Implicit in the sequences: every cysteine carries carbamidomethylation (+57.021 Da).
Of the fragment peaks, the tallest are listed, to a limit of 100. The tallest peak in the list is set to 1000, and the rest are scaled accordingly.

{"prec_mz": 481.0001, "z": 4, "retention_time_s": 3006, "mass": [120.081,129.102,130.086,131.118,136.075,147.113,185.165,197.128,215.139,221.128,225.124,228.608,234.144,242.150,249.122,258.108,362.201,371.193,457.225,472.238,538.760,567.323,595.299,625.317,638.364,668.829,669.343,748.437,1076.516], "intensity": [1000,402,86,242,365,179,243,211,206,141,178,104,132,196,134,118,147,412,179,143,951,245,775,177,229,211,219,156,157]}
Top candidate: LQELTFLYERHEQSK (0.99)
Modifications: none
Formula: C86H133N23O27
Calculated monoisotopic mass: 1919.9741 Da
Precursor mass error: -1.5 ppm
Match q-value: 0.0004
Source protein: Kinesin heavy chain isoform 5A (KIF5A, Q12840)
Position in protein: 763-777
Protein's organism: Homo sapiens
Neutral mass: 1919.971 Da
Order not fixed by the main ion series: L1-Q2, L4-T5, E9-E12
Peak identities: immonium F at 120.081 | y1-H2O at 129.102 | y1-NH3 at 130.086 | immonium Y at 136.075 | y1 at 147.113 | internal LT-H2O at 197.128 | internal LT at 215.139 | internal TF-CO at 221.128 | b2-NH3 at 225.124 | y2 at 234.144 | b2 at 242.150 | internal TF at 249.122 | internal QE at 258.108 | y3 at 362.201 | b3 at 371.193 | y7²⁺ at 457.225 | internal QELT at 472.238 | y8²⁺ at 538.760 | b5-H2O at 567.323 | y9²⁺ at 595.299 | y10²⁺ at 668.829 | y8 at 1076.516

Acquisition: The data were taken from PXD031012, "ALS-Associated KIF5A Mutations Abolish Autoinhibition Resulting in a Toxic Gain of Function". This one is from Homo sapiens. Sample conditions: strain: SK-N-AS; material: cell lysate; genotype: V5-KIF5A wild type; treatment: anti-V5 immunoprecipitation; time: 24 h after transfection; extract: V5 immunoprecipitate eluate; method: nanoLC C18, positive mode, DDA, Q Exactive. The digesting enzyme was trypsin.